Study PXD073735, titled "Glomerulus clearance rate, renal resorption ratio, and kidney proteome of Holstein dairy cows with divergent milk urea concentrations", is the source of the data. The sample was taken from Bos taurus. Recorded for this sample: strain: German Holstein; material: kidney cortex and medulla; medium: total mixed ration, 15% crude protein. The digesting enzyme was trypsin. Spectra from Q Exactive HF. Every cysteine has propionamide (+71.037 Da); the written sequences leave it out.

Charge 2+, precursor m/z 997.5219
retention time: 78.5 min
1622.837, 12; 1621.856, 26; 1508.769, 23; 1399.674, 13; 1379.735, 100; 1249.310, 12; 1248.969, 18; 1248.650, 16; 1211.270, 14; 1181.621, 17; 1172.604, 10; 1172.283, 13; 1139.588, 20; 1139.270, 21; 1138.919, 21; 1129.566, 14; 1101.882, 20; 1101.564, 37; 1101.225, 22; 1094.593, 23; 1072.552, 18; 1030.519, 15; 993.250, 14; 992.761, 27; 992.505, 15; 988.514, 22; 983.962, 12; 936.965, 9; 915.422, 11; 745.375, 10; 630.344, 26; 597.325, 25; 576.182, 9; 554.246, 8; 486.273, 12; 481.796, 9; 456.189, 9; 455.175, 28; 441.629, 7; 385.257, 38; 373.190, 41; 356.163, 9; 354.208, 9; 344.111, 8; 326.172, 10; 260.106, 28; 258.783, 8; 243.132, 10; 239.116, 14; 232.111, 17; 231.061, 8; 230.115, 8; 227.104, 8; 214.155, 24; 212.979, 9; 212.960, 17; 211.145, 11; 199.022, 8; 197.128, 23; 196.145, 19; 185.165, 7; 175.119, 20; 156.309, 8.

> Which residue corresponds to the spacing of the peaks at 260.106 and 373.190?
gap=113.084; residue=leucine or isoleucine (L/I); residue mass=113.084

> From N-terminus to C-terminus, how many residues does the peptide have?
17 amino acid residues.

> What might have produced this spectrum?
* QMIIEPTSPCLLPDPLR 0.99

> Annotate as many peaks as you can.
175.12 y_1 | 385.26 y_3 | 597.33 y_5 | 1094.59 y_9 | 1181.62 y_10 | 1379.74 y_12 | 1508.77 y_13 | 1621.86 y_14 | 260.11 b_2 | 373.19 b_3 | 486.27 b_4 | 356.16 b_3-NH3 | 232.11 a_2 | 988.51 prec-H2O^2 | 326.17 internal-LPD